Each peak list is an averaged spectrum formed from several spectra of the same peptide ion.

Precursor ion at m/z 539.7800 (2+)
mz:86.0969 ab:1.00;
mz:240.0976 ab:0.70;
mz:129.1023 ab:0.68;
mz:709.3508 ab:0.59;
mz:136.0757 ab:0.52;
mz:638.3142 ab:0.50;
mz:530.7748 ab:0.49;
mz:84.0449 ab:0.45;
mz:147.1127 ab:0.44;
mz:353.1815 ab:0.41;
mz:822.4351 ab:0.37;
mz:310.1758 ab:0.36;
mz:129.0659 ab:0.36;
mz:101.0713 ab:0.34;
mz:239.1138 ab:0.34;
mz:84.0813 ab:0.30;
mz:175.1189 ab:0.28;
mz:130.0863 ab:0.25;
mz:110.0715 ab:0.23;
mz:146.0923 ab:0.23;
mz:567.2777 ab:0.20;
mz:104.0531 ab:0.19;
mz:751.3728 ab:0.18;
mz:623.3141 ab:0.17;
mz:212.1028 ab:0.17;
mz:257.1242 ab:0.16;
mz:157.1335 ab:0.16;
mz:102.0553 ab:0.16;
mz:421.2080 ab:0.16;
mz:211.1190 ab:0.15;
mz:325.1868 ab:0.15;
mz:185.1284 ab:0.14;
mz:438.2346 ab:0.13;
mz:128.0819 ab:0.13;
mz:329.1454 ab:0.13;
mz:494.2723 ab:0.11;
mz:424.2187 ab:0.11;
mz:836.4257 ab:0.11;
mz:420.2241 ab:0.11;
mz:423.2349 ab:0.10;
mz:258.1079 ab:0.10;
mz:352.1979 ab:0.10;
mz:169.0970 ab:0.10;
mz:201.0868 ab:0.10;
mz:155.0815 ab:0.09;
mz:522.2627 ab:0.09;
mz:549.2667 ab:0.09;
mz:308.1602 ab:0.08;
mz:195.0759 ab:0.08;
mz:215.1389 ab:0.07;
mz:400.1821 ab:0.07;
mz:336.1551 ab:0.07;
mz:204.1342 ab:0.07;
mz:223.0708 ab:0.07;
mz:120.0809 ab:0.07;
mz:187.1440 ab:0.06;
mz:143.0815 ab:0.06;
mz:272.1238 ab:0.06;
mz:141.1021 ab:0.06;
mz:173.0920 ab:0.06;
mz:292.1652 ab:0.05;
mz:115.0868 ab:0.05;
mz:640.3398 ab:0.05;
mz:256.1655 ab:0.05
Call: QQLAAEQYK
Certainty: very high
Backbone bonds with an ion: 7 of 8
Ions assigned:
ion	m/z
immonium L/I	86.0969
b2-NH3	240.0976
y1-H2O	129.1023
y6	709.3508
immonium Y	136.0757
y5	638.3142
prec-H2O^2+	530.7748
immonium E-H2O	84.0449
y1	147.1127
b3-NH3	353.1815
y7	822.4351
y2	310.1758
a1	101.0713
b2-H2O	239.1138
immonium K-NH3	84.0813
y1-NH3	130.0863
y4	567.2777
b7-H2O	751.3728
b6-H2O	623.3141
b2	257.1242
int(LA-CO)	157.1335
immonium E	102.0553
y3-NH3	421.2080
int(LA)	185.1284
y3	438.2346
int(AEQ)	329.1454
b5-H2O	494.2723
b4-NH3	424.2187
y3-H2O	420.2241
b4-H2O	423.2349
int(EQ)	258.1079
b3-H2O	352.1979
int(AE)	201.0868
y4-H2O	549.2667
int(AAEQ)	400.1821
int(AA)	143.0815
int(AAE)	272.1238
int(AE-CO)	173.0920
y2-H2O	292.1652
int(AA-CO)	115.0868
int(LAA)	256.1655

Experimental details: Organism(s): Escherichia coli. For these spectra the fragmentation method was HCD.